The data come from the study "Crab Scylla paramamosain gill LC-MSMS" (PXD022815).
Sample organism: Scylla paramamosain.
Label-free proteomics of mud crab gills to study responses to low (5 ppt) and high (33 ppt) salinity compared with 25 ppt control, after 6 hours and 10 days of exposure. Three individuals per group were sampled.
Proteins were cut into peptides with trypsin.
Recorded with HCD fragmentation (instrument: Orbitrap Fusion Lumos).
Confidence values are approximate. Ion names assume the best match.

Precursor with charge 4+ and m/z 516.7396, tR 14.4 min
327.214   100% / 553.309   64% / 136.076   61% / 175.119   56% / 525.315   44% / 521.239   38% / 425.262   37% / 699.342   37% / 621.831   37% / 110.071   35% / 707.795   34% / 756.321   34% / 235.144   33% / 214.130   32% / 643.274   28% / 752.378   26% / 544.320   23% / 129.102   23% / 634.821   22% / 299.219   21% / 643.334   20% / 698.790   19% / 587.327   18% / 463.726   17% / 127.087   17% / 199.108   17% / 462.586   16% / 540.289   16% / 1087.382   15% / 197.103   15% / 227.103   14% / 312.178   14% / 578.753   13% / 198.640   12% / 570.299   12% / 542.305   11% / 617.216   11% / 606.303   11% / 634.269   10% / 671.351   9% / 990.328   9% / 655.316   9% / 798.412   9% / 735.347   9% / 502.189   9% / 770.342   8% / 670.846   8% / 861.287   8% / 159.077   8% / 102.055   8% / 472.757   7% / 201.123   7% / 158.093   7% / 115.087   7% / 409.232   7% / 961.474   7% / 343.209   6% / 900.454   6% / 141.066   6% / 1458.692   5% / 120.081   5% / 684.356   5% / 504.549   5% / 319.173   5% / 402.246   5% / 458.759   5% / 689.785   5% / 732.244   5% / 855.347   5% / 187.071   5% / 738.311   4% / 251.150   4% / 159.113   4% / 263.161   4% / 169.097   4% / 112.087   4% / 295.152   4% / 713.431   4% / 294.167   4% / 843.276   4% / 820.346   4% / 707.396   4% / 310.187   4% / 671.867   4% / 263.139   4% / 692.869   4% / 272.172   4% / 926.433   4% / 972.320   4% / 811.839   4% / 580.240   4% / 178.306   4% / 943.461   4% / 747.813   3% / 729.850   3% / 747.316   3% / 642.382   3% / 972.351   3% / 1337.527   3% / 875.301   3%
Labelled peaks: 102.055 = E immonium | 110.071 = H immonium | 112.087 = R-NH3 immonium | 158.093 = y1-NH3 | 175.119 = y1 | 197.103 = b2-NH3 | 199.108 = int(PE-CO) | 214.130 = b2 | 227.103 = int(PE) | 251.150 = int(LH) | 294.167 = y2-H2O | 295.152 = y2-NH3 | 299.219 = a3 | 310.187 = b3-NH3 | 312.178 = y2 | 327.214 = b3 | 425.262 = y3 | 463.726 = y7++ | 502.189 = int(DDRD) | 504.549 = y12+++ | 521.239 = y8++ | 525.315 = a5 | 540.289 = y4 | 553.309 = b5 | 578.753 = y9++ | 634.269 = y10-H2O++ | 643.274 = y10++ | 655.316 = y5 | 698.790 = y11-H2O++ | 707.795 = y11++ | 747.316 = y12-H2O++ | 747.813 = y12-NH3++ | 756.321 = y12++ | 770.342 = y6 | 811.839 = b14-NH3++ | 820.346 = b14++
Rank 1: GRLPEPEEDDRDDDLHR
Assignment confidence: almost certain, 99%
Modified residues: none
Error: -0.5 ppm
Intensity explained: 53%
Source protein: EGF-like domain-containing protein (O3P69_020382, A0AAW0TPR6)
Location: 585-601
Order not shown by the fragments: G1-R2, P4-E5